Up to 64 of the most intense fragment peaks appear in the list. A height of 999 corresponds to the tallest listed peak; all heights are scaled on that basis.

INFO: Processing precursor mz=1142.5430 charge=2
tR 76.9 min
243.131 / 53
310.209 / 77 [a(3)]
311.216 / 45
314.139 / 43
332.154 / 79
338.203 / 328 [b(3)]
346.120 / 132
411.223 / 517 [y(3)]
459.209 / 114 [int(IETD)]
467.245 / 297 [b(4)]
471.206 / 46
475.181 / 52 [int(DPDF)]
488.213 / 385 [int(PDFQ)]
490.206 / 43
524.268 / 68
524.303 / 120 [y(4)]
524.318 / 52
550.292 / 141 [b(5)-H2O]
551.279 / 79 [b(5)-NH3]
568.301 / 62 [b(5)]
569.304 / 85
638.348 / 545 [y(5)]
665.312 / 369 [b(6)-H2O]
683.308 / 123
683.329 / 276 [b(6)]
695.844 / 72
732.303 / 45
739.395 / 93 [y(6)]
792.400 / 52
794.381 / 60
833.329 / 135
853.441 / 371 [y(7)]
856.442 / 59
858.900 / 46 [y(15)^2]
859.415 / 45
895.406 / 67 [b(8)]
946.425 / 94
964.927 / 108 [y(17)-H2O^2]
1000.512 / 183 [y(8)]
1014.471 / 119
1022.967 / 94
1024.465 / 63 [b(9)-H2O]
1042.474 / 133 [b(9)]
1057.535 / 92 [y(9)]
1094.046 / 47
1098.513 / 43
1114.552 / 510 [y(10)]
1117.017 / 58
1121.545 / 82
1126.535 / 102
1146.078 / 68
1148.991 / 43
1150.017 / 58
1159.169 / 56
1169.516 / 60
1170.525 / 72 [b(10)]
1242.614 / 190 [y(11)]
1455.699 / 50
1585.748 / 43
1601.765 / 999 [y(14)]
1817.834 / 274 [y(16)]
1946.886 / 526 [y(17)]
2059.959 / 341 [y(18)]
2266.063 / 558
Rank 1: [Gln->pyro-Glu]-QIIETDPDFQGGFNTNLTYK
Estimated probability: 0.99
Next best: none found
Calculated mass: 2283.0695 Da | Mass error: +0.8 ppm | Matched intensity: 73% | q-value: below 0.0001 | Precursor neutral mass: 2283.071 Da | Residues whose order the peaks leave open: Q1-I2, P7-D8, T18-K20

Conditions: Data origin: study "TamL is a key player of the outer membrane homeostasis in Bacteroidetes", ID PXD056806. Sample from Flavobacterium johnsoniae. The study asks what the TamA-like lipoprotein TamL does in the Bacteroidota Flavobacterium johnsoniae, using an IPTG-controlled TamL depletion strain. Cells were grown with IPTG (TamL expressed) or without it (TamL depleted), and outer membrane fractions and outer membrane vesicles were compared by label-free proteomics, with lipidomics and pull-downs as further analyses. Sample details: medium: CYE medium. Protein cleavage by trypsin. MS/MS acquired on timsTOF Pro.